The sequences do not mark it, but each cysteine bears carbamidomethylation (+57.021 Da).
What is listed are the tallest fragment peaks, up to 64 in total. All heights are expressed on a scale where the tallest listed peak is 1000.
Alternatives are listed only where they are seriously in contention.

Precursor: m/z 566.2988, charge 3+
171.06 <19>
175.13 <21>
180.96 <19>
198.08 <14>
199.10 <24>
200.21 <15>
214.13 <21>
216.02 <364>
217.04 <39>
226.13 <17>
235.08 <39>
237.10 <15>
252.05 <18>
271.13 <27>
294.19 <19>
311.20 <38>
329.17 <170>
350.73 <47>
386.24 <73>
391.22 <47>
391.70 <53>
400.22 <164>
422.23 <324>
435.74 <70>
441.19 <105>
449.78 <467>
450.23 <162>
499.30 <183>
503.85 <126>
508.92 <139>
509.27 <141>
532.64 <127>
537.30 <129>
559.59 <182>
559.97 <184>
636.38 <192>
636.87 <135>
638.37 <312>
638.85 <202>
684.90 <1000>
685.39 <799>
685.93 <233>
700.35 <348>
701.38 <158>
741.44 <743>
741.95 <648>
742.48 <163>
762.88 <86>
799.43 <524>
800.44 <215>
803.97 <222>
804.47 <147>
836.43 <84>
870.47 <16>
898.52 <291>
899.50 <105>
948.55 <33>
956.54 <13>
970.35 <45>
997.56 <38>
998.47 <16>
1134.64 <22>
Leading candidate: TNLPHHVVVYDFGAK (prob. 0.99)
Molecular formula: C79H117N21O21 | Calculated mass: 1695.8733 Da | Precursor mass error: +0.8 ppm | Intensity explained: 52% | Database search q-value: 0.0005 | Residues whose order the peaks leave open: H6-Y10, F12-K15
Assignments: b2-NH3 199.10, b2 216.02, b3-H2O 311.20, b3 329.17, y7²⁺ or b7²⁺ 400.22, y4 422.23, y8²⁺ or b8²⁺ 449.78, y9²⁺ or b9²⁺ 499.30, y14³⁺ 532.64, y5 537.30, y11²⁺ 636.38, b11²⁺ 638.37, y12²⁺ 684.90, y6 or b6 700.35, y13²⁺ 741.44, y7 or b7 799.43, y8 or b8 898.52, y10 1134.64

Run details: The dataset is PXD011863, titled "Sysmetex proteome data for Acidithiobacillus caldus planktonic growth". Species sampled: Acidithiobacillus caldus. Sample conditions: material: planktonic cells. Protease used: trypsin. Acquisition was done on LTQ Orbitrap Elite. The fragment scans are low resolution (about ±0.5 m/z).